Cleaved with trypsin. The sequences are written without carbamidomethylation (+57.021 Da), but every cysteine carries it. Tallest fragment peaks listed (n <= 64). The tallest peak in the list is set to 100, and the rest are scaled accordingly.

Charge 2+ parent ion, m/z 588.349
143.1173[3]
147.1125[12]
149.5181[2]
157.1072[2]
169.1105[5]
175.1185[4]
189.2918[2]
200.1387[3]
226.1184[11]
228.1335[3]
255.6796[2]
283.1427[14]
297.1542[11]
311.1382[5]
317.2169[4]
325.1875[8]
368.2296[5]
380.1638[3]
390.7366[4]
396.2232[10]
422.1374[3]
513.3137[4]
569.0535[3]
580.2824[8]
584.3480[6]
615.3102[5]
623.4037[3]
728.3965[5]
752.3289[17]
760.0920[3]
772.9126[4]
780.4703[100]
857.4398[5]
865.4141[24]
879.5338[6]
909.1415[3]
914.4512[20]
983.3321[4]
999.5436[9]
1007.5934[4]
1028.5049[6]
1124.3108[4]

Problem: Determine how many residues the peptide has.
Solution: Length: 11 residues.

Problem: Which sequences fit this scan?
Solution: APQVPVAPLQR [0.99]

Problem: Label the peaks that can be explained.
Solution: 157.1072 y(1)-H2O, 175.1185 y(1), 200.1387 internal QV-CO, 226.1184 internal PQ, 228.1335 internal QV, 297.1542 b(3), 325.1875 internal PQV, 368.2296 a(4), 390.7366 y(7)++, 396.2232 b(4), 513.3137 y(4), 584.3480 y(5), 780.4703 y(7), 879.5338 y(8), 1007.5934 y(9)

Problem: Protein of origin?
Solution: SNF1-related protein kinase regulatory subunit beta-1 (KINB1, Q84VQ1), residues 64 to 74; it is shared, with other genes numbering 2.

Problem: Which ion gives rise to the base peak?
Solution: The peak at m/z 780.4703 is assigned to y(7), which represents the last 7 residues (PVAPLQR), charge 1+.

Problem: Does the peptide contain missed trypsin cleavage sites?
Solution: Count: 0.

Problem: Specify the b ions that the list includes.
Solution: b3 and b4.